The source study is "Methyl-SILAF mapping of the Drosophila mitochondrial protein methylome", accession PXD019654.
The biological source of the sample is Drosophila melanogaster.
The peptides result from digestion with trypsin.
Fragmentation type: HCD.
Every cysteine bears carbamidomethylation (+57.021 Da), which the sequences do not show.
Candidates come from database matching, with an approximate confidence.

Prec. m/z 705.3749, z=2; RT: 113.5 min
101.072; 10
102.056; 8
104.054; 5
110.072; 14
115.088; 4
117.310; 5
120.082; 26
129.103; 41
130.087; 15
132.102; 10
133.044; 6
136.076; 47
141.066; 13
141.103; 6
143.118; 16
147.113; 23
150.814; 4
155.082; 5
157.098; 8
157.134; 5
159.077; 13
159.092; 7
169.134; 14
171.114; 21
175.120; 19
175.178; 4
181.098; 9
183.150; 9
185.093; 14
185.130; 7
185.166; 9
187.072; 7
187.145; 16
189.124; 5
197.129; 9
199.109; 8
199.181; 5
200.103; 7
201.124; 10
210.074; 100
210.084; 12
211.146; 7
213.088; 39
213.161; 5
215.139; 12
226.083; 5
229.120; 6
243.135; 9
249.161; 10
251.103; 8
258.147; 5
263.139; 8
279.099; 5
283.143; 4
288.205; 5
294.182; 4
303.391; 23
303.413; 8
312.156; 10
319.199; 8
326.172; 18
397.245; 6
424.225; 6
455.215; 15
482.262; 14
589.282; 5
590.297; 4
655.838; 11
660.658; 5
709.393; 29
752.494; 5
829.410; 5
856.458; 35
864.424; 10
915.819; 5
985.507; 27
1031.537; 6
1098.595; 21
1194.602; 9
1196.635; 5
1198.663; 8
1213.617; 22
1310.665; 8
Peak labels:
147.113  y1 +K
319.199  y3 +TA
482.262  y4 +Y
709.393  y7 +GGI
856.458  y8 +F
985.507  y9 +E
1098.595  y10 +L
1213.617  y11 +D
1310.665  y12 +P
655.838  y12^2
197.129  b2 +VP
312.156  b3 +D
129.103  y1-18
130.087  y1-17
201.124  y2-17
169.134  a2
326.172  int(PDL)
455.215  int(PDLE)
102.056  imm. E
120.082  imm. F
136.076  imm. Y
Ranked matches:
1. VPDLEFGGIYTAK - firm
Calculated monoisotopic mass: 1408.7238 Da; Mass error: +8.1 ppm; Protein: polyribonucleotide nucleotidyltransferase (PNPase, Q5U1D1); Location: 672-684; Neutral mass: 1408.735 Da; Residues whose order the peaks leave open: G7-I9, T11-A12